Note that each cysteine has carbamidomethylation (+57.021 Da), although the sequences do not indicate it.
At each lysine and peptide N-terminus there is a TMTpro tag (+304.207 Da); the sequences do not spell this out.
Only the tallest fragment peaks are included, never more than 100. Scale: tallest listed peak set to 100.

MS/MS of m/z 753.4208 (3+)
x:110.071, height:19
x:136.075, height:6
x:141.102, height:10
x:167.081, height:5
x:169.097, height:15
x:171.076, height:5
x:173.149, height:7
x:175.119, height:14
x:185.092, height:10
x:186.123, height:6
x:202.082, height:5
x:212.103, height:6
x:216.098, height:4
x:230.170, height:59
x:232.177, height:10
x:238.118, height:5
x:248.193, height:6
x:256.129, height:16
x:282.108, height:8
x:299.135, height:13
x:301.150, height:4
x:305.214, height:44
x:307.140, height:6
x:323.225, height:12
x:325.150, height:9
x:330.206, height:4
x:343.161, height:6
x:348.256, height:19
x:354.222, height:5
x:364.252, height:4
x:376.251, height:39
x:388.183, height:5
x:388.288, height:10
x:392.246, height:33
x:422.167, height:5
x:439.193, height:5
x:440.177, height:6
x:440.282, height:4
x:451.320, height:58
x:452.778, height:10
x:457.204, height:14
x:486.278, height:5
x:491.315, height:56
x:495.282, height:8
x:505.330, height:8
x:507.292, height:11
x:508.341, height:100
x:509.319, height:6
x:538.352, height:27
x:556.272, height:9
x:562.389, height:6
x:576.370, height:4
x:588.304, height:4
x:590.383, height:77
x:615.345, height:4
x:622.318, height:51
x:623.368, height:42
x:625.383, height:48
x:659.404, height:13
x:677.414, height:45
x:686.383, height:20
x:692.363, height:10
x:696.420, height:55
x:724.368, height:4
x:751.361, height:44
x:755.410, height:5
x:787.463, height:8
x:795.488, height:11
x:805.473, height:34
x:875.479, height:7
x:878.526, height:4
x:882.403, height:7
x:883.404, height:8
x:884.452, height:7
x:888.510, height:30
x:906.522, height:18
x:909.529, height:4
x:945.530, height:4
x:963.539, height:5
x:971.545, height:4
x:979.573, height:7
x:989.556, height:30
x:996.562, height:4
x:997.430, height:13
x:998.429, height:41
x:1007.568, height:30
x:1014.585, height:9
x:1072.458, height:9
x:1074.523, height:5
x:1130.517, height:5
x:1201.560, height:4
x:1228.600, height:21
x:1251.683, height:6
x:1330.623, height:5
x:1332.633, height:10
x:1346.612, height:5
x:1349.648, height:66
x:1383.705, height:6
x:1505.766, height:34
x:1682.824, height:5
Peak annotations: 451.320 -> y1+; 538.352 -> y2+; 625.383 -> y3+; 696.420 -> y4+; 795.488 -> y5+; 909.529 -> y6+; 996.562 -> y7+; 1251.683 -> y10+; 392.246 -> b1+; 491.315 -> b2+; 590.383 -> b3+; 677.414 -> b4+; 805.473 -> b5+; 906.522 -> b6+; 1007.568 -> b7+; 659.404 -> b4-H2O+; 787.463 -> b5-H2O+; 888.510 -> b6-H2O+; 989.556 -> b7-H2O+; 364.252 -> a1+; 562.389 -> a3+; 878.526 -> a6+; 979.573 -> a7+; 238.118 -> int PAS-H2O; 256.129 -> int PAS; 301.150 -> int SNV; 343.161 -> int PASS; 388.183 -> int SSNV; 457.204 -> int PASSN; 556.272 -> int PASSNV; 305.214 -> whole tag
Rank 1: SVVSQTTPASSNVASSK - 99%
PTMs: only the fixed ones
Chemical formula: C83[13C]14H166N22[15N]4O34
Calculated mass: 2257.2411 Da
Precursor error: -0.2 ppm
Explained intensity: 43%
Taxon: Mus musculus
Residues whose order the peaks leave open: P8-S10

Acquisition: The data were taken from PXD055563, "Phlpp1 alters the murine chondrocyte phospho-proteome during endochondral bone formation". Species: Mus musculus. Sample conditions: material: chondrocytes; extract: total protein (unenriched); fraction: 07. Protease for the digest: trypsin. Source instrument: Orbitrap Fusion Lumos.